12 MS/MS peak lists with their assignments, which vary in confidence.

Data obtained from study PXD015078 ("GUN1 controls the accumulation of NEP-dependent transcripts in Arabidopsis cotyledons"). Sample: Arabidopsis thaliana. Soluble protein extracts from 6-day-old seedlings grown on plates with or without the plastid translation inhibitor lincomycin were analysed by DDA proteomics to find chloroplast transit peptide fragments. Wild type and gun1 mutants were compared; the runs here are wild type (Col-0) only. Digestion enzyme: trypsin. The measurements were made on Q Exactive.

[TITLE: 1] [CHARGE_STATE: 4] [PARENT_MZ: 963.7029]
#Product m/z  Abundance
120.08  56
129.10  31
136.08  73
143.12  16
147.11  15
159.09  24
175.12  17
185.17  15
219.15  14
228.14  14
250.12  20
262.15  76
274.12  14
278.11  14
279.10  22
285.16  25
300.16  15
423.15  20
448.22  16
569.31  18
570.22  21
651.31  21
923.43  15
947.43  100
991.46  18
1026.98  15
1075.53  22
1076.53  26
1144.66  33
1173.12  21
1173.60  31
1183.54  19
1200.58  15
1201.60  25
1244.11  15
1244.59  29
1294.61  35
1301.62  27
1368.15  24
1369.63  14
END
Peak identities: immonium F at 120.08; immonium Y at 136.08; immonium W at 159.09; y1 at 175.12; int IN at 228.14; int NY-CO at 250.12; y2 at 262.15; int SW at 274.12; int NY at 278.11; int YD at 279.10; int GIN at 285.16; b4 at 423.15; y4 at 448.22; b5 at 570.22; y11 2+ at 651.31; y8 at 947.43; y17 2+ at 991.46; y18 2+ at 1026.98; y9 at 1075.53; y19 2+ at 1076.53; y21 2+ at 1200.58; y22 2+ at 1244.11; y23 2+ at 1294.61; y11 at 1301.62; y24 2+ at 1368.15
Likeliest peptide: GSYDFVGINYFTSTFVAHTDNVNPEKPSWEADSR as its M+1 isotope
Probability: 90%

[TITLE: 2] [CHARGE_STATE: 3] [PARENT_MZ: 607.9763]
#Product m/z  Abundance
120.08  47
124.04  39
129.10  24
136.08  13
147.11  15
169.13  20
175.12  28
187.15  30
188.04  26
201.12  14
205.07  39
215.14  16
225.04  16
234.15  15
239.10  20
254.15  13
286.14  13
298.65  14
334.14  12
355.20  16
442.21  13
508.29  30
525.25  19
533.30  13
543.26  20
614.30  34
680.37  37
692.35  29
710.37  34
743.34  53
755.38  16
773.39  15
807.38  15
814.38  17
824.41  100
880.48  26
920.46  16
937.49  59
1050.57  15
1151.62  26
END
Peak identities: immonium F at 120.08; y1-H2O at 129.10; y1 at 147.11; y4-NH3 2+ at 201.12; b2 at 205.07; y2 at 234.15; int VT[Dehydrated]A at 254.15; int FDA at 334.14; b5-H2O at 442.21; b6-H2O at 525.25; y5 at 533.30; b6 at 543.26; b7 at 614.30; y6 at 680.37; b8 at 743.34; b9 at 814.38; y8 at 880.48
Likeliest peptide: M[Oxidation]GVGVT[Dehydrated]AEAQSIFDALSK
Probability: 65%
Also possible: M[Oxidation]GVGVTAE[Dehydrated]AQSIFDALSK, 15%

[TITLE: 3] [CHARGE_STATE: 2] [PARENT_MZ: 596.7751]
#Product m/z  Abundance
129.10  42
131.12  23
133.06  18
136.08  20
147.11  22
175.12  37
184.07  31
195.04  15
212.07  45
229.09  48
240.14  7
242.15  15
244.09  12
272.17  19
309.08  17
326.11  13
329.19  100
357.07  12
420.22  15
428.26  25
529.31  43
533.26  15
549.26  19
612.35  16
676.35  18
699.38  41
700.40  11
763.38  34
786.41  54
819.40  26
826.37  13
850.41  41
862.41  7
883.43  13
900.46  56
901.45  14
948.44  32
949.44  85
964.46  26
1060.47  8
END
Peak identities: y1 at 175.12; b2-NH3 at 212.07; b2 at 229.09; y2 at 272.17; b3-NH3 at 326.11; y3 at 329.19; y4 at 428.26; y5 at 529.31; y6-CH4SO at 612.35; y6 at 676.35; y7-CH4SO at 699.38; y7 at 763.38; y8-CH4SO at 786.41; y8 at 850.41; y9-CH4SO at 900.46; y9 at 964.46; y10-H2O at 1060.47
Likeliest peptide: NNNSSM[Oxidation]TVGPR
Probability: 99%

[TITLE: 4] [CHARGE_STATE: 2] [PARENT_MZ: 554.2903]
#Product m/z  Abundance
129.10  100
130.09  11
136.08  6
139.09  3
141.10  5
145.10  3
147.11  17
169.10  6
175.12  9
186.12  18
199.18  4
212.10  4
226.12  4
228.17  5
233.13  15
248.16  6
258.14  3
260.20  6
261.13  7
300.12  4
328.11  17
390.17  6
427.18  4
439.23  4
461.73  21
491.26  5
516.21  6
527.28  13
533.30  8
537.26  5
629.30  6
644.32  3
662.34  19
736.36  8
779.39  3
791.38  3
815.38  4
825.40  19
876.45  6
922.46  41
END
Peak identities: y1-H2O at 129.10; y1-NH3 at 130.09; immonium Y at 136.08; y1 at 147.11; b2-NH3 at 169.10; b2 at 186.12; int PY-CO at 233.13; y2 at 248.16; y5-H2O 2+ at 258.14; int PY at 261.13; int PYE at 390.17; y8 2+ at 461.73; y5 at 533.30; y6-H2O at 644.32; y6 at 662.34; y7 at 825.40; y8 at 922.46
Likeliest peptide: GKPYEGS[Formyl]ITK
Probability: 80%
Also possible: GKPYEGSIT[Formyl]K, 5%

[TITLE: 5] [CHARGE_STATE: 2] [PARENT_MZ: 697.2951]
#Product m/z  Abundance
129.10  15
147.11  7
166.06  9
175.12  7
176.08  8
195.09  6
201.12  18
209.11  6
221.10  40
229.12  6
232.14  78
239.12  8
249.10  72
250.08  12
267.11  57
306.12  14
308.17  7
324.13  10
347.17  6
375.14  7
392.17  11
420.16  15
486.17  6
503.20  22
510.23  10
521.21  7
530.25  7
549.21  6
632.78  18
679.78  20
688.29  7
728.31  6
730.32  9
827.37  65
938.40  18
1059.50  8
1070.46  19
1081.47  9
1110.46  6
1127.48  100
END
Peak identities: y1 at 175.12; int HG at 195.09; y2 at 232.14; a2 at 239.12; b2-H2O at 249.10; b2 at 267.11; b3-H2O at 306.12; b3 at 324.13; y3 at 347.17; b4-H2O at 420.16; y4 at 510.23; b5-H2O at 549.21; y11 2+ at 632.78; prec-H2O 2+ at 688.29; y6 at 730.32; y7 at 827.37; y8-H2O at 938.40; y9 at 1070.46; y10-NH3 at 1110.46; y10 at 1127.48
Likeliest peptide: EHGNT[Formyl]PGYYDGR
Probability: 90%

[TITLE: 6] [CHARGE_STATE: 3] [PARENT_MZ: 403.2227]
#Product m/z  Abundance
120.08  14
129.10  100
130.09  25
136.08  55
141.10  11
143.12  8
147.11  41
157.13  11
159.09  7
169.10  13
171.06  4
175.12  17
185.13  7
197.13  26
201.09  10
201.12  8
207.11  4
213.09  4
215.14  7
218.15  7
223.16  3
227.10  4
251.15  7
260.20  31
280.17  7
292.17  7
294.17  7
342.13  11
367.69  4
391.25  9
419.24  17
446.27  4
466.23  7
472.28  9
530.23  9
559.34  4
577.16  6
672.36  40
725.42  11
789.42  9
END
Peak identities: y1-H2O at 129.10; y1-NH3 at 130.09; a2 at 141.10; y1 at 147.11; b2 at 169.10; y2 at 260.20; b6 2+ at 294.17; b7 2+ at 367.69; a4 at 391.25; b4 at 419.24; int PAM[Oxidation]VD at 530.23; y7-CH4SO at 725.42; y7 at 789.42
Likeliest peptide: PAIHPAM[Oxidation]VDLK
Probability: 99%

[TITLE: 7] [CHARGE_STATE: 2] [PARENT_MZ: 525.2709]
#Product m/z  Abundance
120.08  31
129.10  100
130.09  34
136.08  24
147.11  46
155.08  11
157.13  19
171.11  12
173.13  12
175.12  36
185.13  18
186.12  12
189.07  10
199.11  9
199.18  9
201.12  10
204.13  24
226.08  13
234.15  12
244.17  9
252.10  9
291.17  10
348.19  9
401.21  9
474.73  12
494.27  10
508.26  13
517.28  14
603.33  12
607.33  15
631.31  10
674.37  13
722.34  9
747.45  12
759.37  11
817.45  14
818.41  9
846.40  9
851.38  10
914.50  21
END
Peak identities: y1-H2O at 129.10; y1-NH3 at 130.09; y1 at 147.11; y2-H2O at 186.12; y2 at 204.13; y3 at 291.17; y4 at 348.19; y5-H2O at 401.21; b6 at 631.31; b8 at 759.37; a9 at 818.41; b9 at 846.40
Likeliest peptide: M[Oxidation]SILS[Dehydrated]TAGSGK
Probability: 30%
Also possible: M[Oxidation]SILST[Dehydrated]AGSGK, 25%; M[Oxidation]S[Dehydrated]ILSTAGSGK, 20%

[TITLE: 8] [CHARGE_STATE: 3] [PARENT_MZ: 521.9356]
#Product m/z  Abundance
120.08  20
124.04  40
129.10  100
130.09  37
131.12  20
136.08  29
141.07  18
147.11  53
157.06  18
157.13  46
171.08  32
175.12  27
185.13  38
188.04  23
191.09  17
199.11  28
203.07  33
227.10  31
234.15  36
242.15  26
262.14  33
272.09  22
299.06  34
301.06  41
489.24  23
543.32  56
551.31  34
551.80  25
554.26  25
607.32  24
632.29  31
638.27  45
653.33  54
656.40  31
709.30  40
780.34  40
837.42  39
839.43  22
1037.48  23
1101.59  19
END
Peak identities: y1-H2O at 129.10; y1-NH3 at 130.09; y1 at 147.11; y2 at 234.15; b5 at 543.32; y6 at 638.27; b6 at 656.40; y7 at 709.30; y8 at 780.34
Likeliest peptide: KITAELQAAS[Formyl]SSDSK
Probability: 25%
Also possible: KITAELQAASS[Formyl]SDSK, 25%; KITAELQAASSS[Formyl]DSK, 25%; KITAELQAASSSDS[Formyl]K, 10%

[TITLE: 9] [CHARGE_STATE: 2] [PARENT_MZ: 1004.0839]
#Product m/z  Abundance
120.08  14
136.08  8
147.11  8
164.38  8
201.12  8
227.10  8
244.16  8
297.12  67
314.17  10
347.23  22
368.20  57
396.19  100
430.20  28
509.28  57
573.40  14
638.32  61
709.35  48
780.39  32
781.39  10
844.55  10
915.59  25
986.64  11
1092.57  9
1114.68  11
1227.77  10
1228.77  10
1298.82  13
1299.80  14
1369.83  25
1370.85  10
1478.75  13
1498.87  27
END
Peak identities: y1 at 147.11; int TV at 201.12; b3 at 297.12; int LEA at 314.17; y3 at 347.23; a4 at 368.20; b4 at 396.19; b5 at 509.28; y5 at 573.40; b6 at 638.32; b7 at 709.35; b8 at 780.39; y8 at 844.55; y9 at 915.59; y10 at 986.64; b11 at 1092.57; y11 at 1114.68; y12 at 1227.77; y12 iso1 at 1228.77; y13 at 1298.82; y14 at 1369.83; y15 at 1498.87
Likeliest peptide: [Glu->pyro-Glu]-EGQVLEAAIQAAATVIISLK
Probability: 75%

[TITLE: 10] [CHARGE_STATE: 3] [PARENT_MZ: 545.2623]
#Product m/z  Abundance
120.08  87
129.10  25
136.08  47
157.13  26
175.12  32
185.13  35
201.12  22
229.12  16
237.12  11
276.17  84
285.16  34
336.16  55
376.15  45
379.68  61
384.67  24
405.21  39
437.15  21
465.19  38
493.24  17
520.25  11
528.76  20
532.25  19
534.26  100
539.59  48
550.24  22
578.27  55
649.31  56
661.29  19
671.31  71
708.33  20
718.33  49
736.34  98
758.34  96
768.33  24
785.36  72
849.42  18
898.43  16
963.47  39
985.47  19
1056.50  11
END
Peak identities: immonium Y at 136.08; int LA-CO at 157.13; y1 at 175.12; int LA at 185.13; int SL at 201.12; y2 at 276.17; y5 2+ at 336.16; y6-NH3 2+ at 384.67; y3 at 405.21; b4 at 465.19; y8 2+ at 493.24; y9-NH3 2+ at 520.25; y9 2+ at 528.76; y4 at 534.26; prec-NH3 3+ at 539.59; b5 at 578.27; b6 at 649.31; y5 at 671.31; b7-H2O at 718.33; b7 at 736.34; y6-NH3 at 768.33; y6 at 785.36; b8 at 849.42; b9 at 963.47; y8 at 985.47; y9 at 1056.50
Likeliest peptide: M[Oxidation]AT[Dehydrated]YLASLNHEETR
Probability: 85%

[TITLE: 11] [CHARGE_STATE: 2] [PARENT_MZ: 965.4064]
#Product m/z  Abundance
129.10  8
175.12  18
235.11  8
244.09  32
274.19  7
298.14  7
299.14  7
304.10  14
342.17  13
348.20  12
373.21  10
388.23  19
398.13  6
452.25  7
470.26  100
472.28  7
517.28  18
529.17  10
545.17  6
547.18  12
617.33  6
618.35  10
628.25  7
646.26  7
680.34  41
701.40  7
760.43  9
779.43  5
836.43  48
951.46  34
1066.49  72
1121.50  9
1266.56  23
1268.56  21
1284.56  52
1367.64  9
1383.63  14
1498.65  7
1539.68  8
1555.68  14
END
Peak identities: y1 at 175.12; b3 at 244.09; y2 at 274.19; int MGD at 304.10; y3 at 388.23; y4 at 517.28; b6-H2O at 529.17; b6 at 547.18; b7-H2O at 628.25; b7 at 646.26; y5 at 680.34; y7 at 836.43; y8 at 951.46; y9 at 1066.49; y10-H2O at 1266.56; y10 at 1284.56; y11 at 1383.63; y12 at 1498.65; y13 at 1555.68
Likeliest peptide: GGEMGDVW[Dioxidation]DDGVYENVR
Probability: 90%

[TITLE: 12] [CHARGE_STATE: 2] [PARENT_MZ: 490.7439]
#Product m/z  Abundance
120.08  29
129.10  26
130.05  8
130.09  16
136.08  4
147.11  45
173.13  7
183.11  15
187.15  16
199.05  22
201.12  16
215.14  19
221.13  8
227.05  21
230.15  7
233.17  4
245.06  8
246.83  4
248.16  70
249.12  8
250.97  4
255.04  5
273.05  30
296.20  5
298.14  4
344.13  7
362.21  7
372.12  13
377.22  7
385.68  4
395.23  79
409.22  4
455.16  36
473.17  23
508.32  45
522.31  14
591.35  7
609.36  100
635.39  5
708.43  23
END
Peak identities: immonium F at 120.08; y1-H2O at 129.10; y1-NH3 at 130.09; y1 at 147.11; int VT-CO at 173.13; int VT-H2O at 183.11; int TL-CO at 187.15; int VT at 201.12; int TL at 215.14; int FT-CO at 221.13; y2-H2O at 230.15; a2 at 245.06; y2 at 248.16; int FT at 249.12; b2-H2O at 255.04; b2 at 273.05; a3 at 344.13; int TLF at 362.21; b3 at 372.12; y3-H2O at 377.22; y3 at 395.23; b4-H2O at 455.16; b4 at 473.17; y4 at 508.32; y5-H2O at 591.35; y5 at 609.36; y6 at 708.43
Likeliest peptide: C[Pyro-carbamidomethyl]EVTLFTK
Probability: 75%